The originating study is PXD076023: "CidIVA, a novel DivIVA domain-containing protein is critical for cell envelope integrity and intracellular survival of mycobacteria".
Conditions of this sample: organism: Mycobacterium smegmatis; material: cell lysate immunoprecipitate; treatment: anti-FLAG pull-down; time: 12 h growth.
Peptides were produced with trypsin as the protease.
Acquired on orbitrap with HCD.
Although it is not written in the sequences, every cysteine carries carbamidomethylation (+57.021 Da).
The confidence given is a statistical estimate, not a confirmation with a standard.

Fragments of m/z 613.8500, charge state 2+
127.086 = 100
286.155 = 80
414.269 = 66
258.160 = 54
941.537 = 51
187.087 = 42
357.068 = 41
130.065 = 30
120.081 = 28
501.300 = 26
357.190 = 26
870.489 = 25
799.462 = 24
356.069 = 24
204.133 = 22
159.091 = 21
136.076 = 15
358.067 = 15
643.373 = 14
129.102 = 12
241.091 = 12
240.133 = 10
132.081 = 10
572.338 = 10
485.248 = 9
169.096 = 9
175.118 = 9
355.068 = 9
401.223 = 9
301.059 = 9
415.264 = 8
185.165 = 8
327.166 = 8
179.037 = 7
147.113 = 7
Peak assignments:
- 147.113: y1 +K
- 204.133: y2 +G
- 414.269: y4 +PL
- 501.300: y5 +S
- 572.338: y6 +A
- 643.373: y7 +A
- 799.462: y9 +GV
- 941.537: y11 +AA
- 286.155: b2 +VW
- 357.190: b3 +A
- 485.248: b5 +AG
- 129.102: y1-H2O
- 258.160: a2
- 327.166: internal AASP
- 159.091: W immonium
Proposed peptides:
  VWAAGVAASPLGK: 0.99
Share of listed intensity explained: 51%; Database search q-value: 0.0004; Measured neutral mass: 1225.685 Da; Order not shown by the fragments: V1-W2, P10-L11